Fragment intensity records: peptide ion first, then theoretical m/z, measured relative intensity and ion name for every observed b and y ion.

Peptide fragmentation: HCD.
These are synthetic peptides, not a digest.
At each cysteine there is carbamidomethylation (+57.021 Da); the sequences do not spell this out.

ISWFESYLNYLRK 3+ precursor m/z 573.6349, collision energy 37
1056.584 | 100 (y8+)
693.404 | 91 (y5+)
1185.626 | 82 (y9+)
806.488 | 66 (y6+)
1332.695 | 51 (y10+)
969.552 | 37 (y7+)
579.361 | 30 (y4+)
666.851 | 25 (y10++)
201.123 | 24 (b2+)
416.298 | 19 (y3+)
528.795 | 16 (y8++)
303.214 | 13 (y2+)
593.317 | 12 (y9++)
147.113 | 11 (y1+)
803.407 | 8 (y12++)
403.748 | 6 (y6++)
485.279 | 5 (y7++)

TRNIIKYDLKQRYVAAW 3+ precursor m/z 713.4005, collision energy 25
967.552 | 100 (b16++)
205.097 | 67 (y1+)
598.367 | 50 (b5+)
932.034 | 50 (b15++)
276.134 | 33 (y2+)
502.780 | 33 (b8++)
567.825 | 33 (y9++)
623.369 | 33 (b10++)
893.463 | 33 (y7+)
896.515 | 33 (b14++)
1004.552 | 33 (b8+)

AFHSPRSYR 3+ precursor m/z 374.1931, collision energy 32
451.733 | 100 (y7++)
383.204 | 89 (y6++)
525.267 | 27 (y8++)
339.688 | 26 (y5++)
175.119 | 17 (y1+)
425.214 | 11 (y3+)
678.368 | 5 (y5+)
219.113 | 3 (b2+)
356.172 | 3 (b3+)
765.400 | 3 (y6+)